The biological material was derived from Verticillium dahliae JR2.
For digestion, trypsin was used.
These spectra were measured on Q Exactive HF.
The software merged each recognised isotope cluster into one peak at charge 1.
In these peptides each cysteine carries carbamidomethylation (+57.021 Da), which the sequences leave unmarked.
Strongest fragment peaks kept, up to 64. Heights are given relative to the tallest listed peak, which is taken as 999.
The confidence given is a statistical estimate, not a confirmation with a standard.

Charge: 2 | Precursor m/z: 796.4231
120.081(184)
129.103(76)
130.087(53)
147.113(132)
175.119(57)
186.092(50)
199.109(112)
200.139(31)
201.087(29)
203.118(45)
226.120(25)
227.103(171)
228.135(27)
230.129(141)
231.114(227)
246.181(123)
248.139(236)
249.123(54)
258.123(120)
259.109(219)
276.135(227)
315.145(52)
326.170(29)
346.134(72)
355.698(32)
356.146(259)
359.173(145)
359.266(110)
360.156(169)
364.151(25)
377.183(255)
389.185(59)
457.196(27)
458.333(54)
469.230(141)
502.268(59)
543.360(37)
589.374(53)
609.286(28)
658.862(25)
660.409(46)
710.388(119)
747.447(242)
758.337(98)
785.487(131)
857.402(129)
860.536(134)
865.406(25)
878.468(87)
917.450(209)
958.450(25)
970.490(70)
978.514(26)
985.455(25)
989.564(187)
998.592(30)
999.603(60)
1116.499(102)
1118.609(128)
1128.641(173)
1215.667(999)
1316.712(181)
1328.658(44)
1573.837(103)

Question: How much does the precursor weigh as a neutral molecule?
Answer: Neutral mass: 1590.832 Da; formula: (m/z − 1.00728) × 2.

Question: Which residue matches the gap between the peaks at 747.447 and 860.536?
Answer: The spacing comes out at 113.089. That corresponds to leucine or isoleucine (L/I), residue mass 113.084.

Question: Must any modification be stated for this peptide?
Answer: No modifications to list.

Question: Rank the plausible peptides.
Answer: QFTPEEISAMVLVK
Match probability: 0.99

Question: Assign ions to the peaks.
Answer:
147.11  y1
246.18  y2
359.27  y3
458.33  y4
589.37  y5
660.41  y6
747.45  y7
860.54  y8
989.56  y9
1118.61  y10
1215.67  y11
1316.71  y12
658.86  y12++
276.14  b2
377.18  b3
129.10  y1-H2O
130.09  y1-NH3
258.12  b2-H2O
259.11  b2-NH3
359.17  b3-H2O
360.16  b3-NH3
985.46  b9-H2O
1116.50  b10-H2O
1328.66  b12-H2O
248.14  a2
199.11  TP internal
227.10  PE internal
231.11  MV internal
249.12  FT internal
356.15  PEE internal
389.19  SAMV internal
457.20  TPEE internal
469.23  PEEI internal
120.08  immonium F

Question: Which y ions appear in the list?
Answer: y1, y2, y3, y4, y5, y6, y7, y8, y9, y10, y11 and y12.

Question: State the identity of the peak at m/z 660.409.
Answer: The signal at m/z 660.409 is annotated y6: the last 6 residues (AMVLVK), charge 1+.

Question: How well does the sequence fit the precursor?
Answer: With a calculated m/z of 796.4236, the error comes to -0.7 ppm.